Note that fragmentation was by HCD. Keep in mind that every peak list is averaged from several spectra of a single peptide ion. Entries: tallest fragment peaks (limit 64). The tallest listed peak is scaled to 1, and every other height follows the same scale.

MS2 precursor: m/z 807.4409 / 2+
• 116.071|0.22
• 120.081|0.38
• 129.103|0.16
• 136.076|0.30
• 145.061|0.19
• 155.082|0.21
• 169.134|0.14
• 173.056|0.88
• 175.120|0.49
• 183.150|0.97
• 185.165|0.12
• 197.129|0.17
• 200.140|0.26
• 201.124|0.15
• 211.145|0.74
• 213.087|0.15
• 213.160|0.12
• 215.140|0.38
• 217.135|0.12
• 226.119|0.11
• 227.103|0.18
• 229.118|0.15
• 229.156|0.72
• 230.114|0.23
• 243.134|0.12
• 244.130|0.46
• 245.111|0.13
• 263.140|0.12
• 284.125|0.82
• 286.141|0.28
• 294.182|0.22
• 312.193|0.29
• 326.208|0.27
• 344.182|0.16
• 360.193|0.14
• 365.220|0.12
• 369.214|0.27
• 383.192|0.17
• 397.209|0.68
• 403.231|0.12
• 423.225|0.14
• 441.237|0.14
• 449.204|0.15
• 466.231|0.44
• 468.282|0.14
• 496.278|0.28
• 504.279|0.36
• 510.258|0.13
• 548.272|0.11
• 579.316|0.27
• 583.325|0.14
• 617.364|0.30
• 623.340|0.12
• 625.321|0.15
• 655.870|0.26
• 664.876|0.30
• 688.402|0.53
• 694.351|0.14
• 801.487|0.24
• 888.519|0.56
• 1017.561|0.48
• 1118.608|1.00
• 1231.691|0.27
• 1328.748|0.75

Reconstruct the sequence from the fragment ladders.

A precursor at m/z 807.4409 with charge 2+ means a neutral mass of 1612.867 Da.

We read the y series from the C-terminus, starting from water plus a proton (19.018):
y1 175.120: +156.102 = R
y3 403.231: +228.111 = possibly D + L/I, or E + V, or M + P
y4 504.279: +101.048 = T
y5 617.364: +113.085 = L/I
y6 688.402: +71.038 = A
y7 801.487: +113.085 = L/I
y8 888.519: +87.032 = S
y9 1017.561: +129.042 = E
y10 1118.608: +101.047 = T
y11 1231.691: +113.083 = L/I
y12 1328.748: +97.057 = P
Last y -> MH+ (whole peptide): 285.13 = possibly E + R

b series, N-terminal residue first, counted from a proton (1.007):
b ion 173.056: +172.049 = possibly D + G
b ion 286.141: +113.085 = L/I
b ion 383.192: +97.051 = P
b ion 496.278: +113.086 = L/I

Putting the steps together: <gap 172.049>LPLTESLALT<gap 228.111>R. This is not a full sequence. L is written for L/I.

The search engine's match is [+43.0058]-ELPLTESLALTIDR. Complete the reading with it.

172.049: [+43.0058]-E, 172.048 by calculation
228.111: ID, 228.111 by calculation
Peptide mass: 1612.867 Da (calculated).

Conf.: 0.99
Fragment assignments:
1118.608,y(10)
183.150,internal LP-CO
173.056,b(1)
1328.748,y(12)
211.145,internal LP
888.519,y(8)
688.402,y(6)
175.120,y(1)
1017.561,y(9)
215.140,internal LT
504.279,y(4)
617.364,y(5)
664.876,y(12) 2+
312.193,internal PLT
286.141,b(2)
496.278,b(4)
1231.691,y(11)
579.316,b(5)-H2O
655.870,y(12)-H2O 2+
801.487,y(7)
294.182,internal PLT-H2O
145.061,a(1)
383.192,b(3)
197.129,internal LT-H2O
344.182,internal LTE
201.124,internal SL
229.118,internal ID
441.237,internal PLTE
468.282,a(4)
403.231,y(3)